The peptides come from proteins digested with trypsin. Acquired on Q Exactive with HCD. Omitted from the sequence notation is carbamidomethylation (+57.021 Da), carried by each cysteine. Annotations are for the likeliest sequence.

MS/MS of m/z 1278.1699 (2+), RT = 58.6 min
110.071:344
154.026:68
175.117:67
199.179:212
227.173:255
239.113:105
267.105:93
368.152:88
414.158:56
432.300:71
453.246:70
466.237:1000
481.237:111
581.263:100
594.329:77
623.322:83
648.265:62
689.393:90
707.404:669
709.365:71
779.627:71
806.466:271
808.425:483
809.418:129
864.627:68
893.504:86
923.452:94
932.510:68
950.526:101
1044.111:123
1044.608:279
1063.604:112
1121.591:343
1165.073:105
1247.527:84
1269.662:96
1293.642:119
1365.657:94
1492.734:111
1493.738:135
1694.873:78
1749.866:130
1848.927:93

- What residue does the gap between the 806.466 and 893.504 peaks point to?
  The gap amounts to 87.038; the matching residue is serine (S) at residue mass 87.032.

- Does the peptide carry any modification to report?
  Modifications to report: none.

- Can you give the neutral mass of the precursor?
  2554.325 Da, which is the difference m/z − 1.00728 multiplied by 2.

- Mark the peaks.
  H immonium = 110.071 | y1 = 175.117 | a2 = 199.179 | b2 = 227.173 | internal TH = 239.113 | internal HE = 267.105 | internal THE = 368.152 | y4 = 466.237 | internal LTHE = 481.237 | y5 = 581.263 | b6-H2O = 689.393 | b6 = 707.404 | y6 = 709.365 | b7 = 806.466 | y7 = 808.425 | b8 = 893.504 | y8 = 923.452 | b9-H2O = 932.510 | b9 = 950.526 | b10 = 1063.604 | y10 = 1121.591 | y23^2+ = 1165.073 | precursor-NH3^2+ = 1269.662 | y12 = 1293.642 | y15 = 1492.734 | y15 isotope = 1493.738 | y18 = 1749.866 | y19 = 1848.927

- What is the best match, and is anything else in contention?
  IILTHEVSGLGAAGDVVDVKDGYAR (99%)

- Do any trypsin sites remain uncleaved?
  1 altogether: after K20.

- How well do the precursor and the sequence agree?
  Against the calculated m/z of 1278.1768, the error is -5.4 ppm.